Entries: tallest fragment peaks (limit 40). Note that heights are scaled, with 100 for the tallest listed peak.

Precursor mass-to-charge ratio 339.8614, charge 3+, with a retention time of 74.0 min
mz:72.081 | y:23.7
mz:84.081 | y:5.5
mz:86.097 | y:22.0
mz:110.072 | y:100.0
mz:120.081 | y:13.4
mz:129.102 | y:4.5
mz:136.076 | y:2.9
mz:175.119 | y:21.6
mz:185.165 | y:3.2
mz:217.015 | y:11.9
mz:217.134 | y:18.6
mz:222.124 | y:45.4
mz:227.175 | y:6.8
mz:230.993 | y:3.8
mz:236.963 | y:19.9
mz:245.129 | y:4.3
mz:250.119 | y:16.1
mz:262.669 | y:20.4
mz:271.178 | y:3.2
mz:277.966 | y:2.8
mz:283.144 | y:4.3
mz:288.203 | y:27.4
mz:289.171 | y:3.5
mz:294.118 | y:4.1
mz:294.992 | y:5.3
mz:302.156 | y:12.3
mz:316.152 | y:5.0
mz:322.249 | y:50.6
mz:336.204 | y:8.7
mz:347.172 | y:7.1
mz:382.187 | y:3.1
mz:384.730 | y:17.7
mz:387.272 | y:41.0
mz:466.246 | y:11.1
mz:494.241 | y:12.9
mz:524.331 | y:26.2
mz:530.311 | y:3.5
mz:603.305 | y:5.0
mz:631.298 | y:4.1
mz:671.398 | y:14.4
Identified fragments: y1 +R (175.119) | y2 +I (288.203) | y3 +V (387.272) | y4 +H (524.331) | y4^2 (262.669) | b4 (494.241) | b5 +H (631.298) | b5^2 (316.152) | y2-17 (271.178) | a4 (466.246) | a5 (603.305) | Imm-V (72.081) | Imm-K-17 (84.081) | Imm-L/I (86.097) | Imm-H (110.072) | Imm-F (120.081)
Assignment: KFMSHVIR
Assignment confidence: 0.95
Molecular formula: C46H76N14O10S | Calculated monoisotopic mass: 1016.5590 Da | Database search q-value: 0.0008 | Protein: Leucine-rich repeat-containing protein 37B (LRRC37B, Q96QE4) | Observed mass: 1016.562 Da | Order taken from the database: K1-S4

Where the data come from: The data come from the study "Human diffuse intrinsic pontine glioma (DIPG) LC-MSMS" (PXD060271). The analysed material came from Homo sapiens. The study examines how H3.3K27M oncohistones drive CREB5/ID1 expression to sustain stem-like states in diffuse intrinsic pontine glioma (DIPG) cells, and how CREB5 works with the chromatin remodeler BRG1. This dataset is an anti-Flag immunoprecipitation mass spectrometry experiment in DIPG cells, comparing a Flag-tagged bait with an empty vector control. The proteins had been digested by trypsin. Mass spectrometer: Q Exactive HF. Fragmentation method: HCD.